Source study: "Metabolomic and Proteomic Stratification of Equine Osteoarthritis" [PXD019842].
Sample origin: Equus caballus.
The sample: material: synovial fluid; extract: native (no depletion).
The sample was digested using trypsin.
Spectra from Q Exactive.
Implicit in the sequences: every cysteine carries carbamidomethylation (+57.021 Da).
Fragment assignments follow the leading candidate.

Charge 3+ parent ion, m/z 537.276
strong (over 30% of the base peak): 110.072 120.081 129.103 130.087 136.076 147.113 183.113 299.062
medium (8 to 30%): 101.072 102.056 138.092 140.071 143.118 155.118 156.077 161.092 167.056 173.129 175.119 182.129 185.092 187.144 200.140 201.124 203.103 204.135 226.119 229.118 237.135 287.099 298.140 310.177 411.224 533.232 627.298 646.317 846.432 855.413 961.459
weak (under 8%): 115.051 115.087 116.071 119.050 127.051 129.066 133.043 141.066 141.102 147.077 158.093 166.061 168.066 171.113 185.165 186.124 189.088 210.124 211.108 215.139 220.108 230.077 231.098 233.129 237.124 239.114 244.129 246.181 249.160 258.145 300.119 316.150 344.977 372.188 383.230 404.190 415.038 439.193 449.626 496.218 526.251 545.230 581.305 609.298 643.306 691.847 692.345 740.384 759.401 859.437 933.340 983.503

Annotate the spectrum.
y1 at 147.11, y2 at 310.18, y3 at 411.22, y4 at 526.25, y6 at 740.38, y7 at 855.41, y13++ at 691.85, y1-H2O at 129.10, y1-NH3 at 130.09, y2-NH3++ at 147.08, b2-H2O at 210.12, b2-NH3 at 211.11, b5-H2O at 439.19, b6-H2O at 496.22, b7-H2O at 609.30, a1 at 101.07, a2 at 200.14, int. GGD at 230.08, int. GGDG at 287.10, Y immonium at 136.08, y13++ 13C at 692.35

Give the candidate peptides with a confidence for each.
QVGGDGIKDITDTYK
Certainty: very high, 99%
Likely also present: IDSLLENDR (2+, m/z 537.78): y1 at 175.12, b2 at 229.12, b3 at 316.15, y3 at 404.19, y4 at 533.23, y5 at 646.32, y6 at 759.40, y7 at 846.43, y8 at 961.46